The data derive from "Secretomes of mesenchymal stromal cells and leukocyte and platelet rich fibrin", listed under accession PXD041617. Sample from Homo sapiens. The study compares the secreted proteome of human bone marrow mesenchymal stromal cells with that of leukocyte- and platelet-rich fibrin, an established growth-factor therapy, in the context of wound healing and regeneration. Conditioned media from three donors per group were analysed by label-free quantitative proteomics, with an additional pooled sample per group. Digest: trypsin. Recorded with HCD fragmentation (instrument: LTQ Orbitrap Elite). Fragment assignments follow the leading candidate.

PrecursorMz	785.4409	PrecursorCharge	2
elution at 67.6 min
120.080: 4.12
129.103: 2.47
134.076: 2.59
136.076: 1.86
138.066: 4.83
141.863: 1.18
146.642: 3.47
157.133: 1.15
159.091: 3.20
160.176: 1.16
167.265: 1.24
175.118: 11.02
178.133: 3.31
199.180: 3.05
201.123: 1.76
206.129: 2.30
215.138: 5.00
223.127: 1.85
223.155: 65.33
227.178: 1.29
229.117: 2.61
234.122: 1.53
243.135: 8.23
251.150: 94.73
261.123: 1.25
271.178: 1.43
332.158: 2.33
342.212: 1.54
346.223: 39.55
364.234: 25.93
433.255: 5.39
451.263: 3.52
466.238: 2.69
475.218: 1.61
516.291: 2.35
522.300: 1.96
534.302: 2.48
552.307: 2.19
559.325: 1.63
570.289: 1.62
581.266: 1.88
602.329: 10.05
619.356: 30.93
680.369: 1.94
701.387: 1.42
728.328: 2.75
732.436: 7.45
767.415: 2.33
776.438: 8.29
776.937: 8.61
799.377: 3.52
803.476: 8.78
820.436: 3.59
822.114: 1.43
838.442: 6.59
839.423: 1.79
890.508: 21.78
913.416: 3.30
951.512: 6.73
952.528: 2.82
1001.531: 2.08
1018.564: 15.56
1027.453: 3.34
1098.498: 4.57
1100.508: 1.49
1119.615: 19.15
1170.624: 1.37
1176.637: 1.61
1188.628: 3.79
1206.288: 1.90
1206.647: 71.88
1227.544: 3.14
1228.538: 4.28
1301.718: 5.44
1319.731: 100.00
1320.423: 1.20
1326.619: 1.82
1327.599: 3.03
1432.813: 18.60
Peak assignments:
175.118,y1+
522.300,y4+
619.356,y5+
732.436,y6+
803.476,y7+
890.508,y8+
1018.564,y9+
1119.615,y10+
1206.647,y11+
1319.731,y12+
1432.813,y13+
251.150,b2+
364.234,b3+
451.263,b4+
680.369,b6+
838.442,b8+
271.178,y2-NH3+
342.212,y3-NH3+
602.329,y5-NH3+
1001.531,y9-NH3+
1188.628,y11-H2O+
1301.718,y12-H2O+
346.223,b3-H2O+
433.255,b4-H2O+
534.302,b5-H2O+
820.436,b8-H2O+
223.155,a2+
776.438,p-H2O++
201.123,int. IS
261.123,int. PY
332.158,int. PYA
136.076,imm(Y)
776.937,p-H2O++ iso1
Leading candidate: HLISTQSAIPYALR - near certain
Mods: none; Formula: C71H116N20O20; Monoisotopic mass: 1568.8675 Da; Explained intensity: 83%; Bond coverage: 11 of 13; From protein: Fibrinogen gamma chain (FGG, P02679); Species: Homo sapiens; Residues whose order the peaks leave open: Y11-L13